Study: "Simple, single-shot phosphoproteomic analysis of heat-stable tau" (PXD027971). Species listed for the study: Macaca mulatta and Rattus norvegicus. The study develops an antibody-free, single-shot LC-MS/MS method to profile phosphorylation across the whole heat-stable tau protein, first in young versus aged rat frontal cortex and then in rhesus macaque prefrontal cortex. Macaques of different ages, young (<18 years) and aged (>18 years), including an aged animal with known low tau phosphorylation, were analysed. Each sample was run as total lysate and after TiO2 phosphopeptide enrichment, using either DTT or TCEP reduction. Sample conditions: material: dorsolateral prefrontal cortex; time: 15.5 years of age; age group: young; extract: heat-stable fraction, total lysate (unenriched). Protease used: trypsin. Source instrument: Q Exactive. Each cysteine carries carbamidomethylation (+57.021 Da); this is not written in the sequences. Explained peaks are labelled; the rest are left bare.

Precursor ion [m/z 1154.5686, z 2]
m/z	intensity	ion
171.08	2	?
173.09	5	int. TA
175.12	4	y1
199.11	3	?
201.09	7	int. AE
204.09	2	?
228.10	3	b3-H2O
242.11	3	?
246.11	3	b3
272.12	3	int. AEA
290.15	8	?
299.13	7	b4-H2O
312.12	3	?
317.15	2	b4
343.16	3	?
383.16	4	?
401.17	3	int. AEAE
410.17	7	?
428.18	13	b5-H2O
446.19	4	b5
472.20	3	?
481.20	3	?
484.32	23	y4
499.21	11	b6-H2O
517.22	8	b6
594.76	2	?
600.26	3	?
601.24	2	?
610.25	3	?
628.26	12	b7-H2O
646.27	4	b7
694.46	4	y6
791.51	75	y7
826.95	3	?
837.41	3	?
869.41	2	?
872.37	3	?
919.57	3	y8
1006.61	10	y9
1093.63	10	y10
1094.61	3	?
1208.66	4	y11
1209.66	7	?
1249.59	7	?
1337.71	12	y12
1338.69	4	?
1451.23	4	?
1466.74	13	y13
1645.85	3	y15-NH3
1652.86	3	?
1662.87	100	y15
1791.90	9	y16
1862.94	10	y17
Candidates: {"SGTAEAEPVEEDSSQPPLPLVR": 0.99}
Modifications: none
Calculated mass: 2307.1230 Da
Precursor mass error: -0.2 ppm
Intensity explained: 80%
Bonds covered: 15 of 21
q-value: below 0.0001